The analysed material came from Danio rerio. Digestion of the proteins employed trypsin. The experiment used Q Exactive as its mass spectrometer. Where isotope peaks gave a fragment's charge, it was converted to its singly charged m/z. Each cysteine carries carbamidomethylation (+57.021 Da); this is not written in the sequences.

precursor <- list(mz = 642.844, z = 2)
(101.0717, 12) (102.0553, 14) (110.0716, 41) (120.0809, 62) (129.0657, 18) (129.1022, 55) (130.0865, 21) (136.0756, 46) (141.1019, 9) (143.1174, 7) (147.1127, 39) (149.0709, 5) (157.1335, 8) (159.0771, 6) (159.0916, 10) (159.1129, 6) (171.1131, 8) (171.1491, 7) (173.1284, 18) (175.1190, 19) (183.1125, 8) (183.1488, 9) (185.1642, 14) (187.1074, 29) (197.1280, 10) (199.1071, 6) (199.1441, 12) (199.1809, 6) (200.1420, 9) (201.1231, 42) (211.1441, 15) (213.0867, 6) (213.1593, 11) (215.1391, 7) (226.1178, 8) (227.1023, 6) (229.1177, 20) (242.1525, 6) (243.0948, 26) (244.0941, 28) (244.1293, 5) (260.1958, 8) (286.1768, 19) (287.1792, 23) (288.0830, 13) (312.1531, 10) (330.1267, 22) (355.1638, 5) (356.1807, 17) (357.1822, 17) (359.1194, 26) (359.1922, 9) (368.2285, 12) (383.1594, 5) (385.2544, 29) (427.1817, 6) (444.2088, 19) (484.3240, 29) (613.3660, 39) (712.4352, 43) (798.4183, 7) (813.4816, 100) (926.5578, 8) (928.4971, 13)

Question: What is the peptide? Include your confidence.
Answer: AGDDLTVEVPLR
How sure: 99%
Runners-up: none close

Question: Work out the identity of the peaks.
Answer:
175.1190 y1
385.2544 y3
484.3240 y4
613.3660 y5
712.4352 y6
813.4816 y7
926.5578 y8
129.0657 b2
244.0941 b3
359.1194 b4
368.2285 y3-NH3
101.0717 a2
288.0830 int. GDD
102.0553 imm. E

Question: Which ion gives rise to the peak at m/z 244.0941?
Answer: The annotation at m/z 244.0941 is b3, which stands for the first 3 residues (AGD), charge 1+.